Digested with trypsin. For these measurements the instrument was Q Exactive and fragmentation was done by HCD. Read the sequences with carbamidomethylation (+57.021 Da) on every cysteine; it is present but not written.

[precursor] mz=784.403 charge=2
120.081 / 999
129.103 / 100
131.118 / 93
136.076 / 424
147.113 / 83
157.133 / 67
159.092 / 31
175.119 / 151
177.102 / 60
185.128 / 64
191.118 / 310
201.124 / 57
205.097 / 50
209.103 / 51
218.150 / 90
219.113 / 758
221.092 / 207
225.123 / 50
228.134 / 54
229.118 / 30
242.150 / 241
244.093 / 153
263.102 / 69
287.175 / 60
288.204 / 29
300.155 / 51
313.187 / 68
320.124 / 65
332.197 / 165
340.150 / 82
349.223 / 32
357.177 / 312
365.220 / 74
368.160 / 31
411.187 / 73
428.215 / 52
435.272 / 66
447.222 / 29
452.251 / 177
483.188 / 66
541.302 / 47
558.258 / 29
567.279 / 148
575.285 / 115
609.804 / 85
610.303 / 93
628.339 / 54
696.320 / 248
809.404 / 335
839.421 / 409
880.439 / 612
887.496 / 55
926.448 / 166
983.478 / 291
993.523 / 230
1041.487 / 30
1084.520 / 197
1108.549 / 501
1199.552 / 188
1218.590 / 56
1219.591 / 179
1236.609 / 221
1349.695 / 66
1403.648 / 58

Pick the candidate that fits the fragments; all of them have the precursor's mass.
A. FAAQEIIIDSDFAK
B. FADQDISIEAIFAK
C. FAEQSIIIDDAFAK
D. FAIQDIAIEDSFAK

D, sequence FAIQDIAIEDSFAK. The counts of b and y ions that match are 6 for A, 5 for B, 5 for C and 15 for D.

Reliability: near certain, 99%
Explained peaks: {"120.081": "Imm-F", "129.103": "y(1)-H2O", "147.113": "y(1)", "157.133": "int. AI-CO", "185.128": "int. AI", "191.118": "a(2)", "201.124": "y(2)-NH3", "218.150": "y(2)", "219.113": "b(2)", "229.118": "int. DI", "242.150": "int. IQ", "244.093": "int. QD", "300.155": "int. DIA", "313.187": "int. AIQ", "332.197": "b(3)", "357.177": "int. IQD", "365.220": "y(3)", "428.215": "int. AIQD", "452.251": "y(4)", "558.258": "b(5)-NH3", "567.279": "y(5)", "575.285": "b(5)", "609.804": "y(11)-H2O++", "610.303": "y(11)-NH3++", "696.320": "y(6)", "809.404": "y(7)", "880.439": "y(8)", "993.523": "y(9)", "1108.549": "y(10)", "1218.590": "y(11)-H2O", "1219.591": "y(11)-NH3", "1236.609": "y(11)", "1349.695": "y(12)"}
Apparently also in the isolation window: YGFDTGSPCFFLR, 2+, precursor 783.85. Ions: y(1) 175.119, b(2) 221.092, y(2) 288.204, b(3) 368.160, y(3) 435.272, b(4) 483.188, y(6) 839.421, y(8) 983.478, y(9) 1084.520, y(10) 1199.552, y(12) 1403.648